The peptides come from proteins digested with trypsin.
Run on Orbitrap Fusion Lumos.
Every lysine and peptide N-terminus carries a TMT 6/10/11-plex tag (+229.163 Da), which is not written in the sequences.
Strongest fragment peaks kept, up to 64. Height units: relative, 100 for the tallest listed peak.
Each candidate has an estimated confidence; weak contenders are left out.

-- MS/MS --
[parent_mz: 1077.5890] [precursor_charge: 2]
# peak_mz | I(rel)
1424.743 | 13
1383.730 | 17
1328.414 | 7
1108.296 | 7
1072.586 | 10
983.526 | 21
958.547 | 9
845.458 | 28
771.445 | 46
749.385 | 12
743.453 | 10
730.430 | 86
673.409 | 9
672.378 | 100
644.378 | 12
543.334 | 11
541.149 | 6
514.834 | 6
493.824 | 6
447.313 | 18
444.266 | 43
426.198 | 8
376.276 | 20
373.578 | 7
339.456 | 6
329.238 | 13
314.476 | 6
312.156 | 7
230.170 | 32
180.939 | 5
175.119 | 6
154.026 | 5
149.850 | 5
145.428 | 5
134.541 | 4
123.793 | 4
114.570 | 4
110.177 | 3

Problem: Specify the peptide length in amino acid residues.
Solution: It contains 16 residues.

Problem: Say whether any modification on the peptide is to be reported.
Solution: No modifications to list.

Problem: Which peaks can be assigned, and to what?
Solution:
376.276,y1
447.313,y2
673.409,y4
730.430,y5
845.458,y6
958.547,y7
1072.586,y8
1383.730,y11
329.238,b1
444.266,b2
543.334,b3
672.378,b4
771.445,b5
983.526,b7
1424.743,b11
644.378,a4
743.453,a5
312.156,int. VPD
426.198,int. PDVN
230.170,cleaved tag

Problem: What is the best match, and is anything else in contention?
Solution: VDVEVPDVNIDGPEAK
Confidence in the match: confident

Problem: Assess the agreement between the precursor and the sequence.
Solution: Calculated m/z 1077.5884 implies an error of +0.6 ppm.

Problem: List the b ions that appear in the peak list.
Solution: b1, b2, b3, b4, b5, b7 and b11.

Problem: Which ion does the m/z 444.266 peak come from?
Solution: It is b2 at m/z 444.266: the first 2 residues (VD), charge 1+.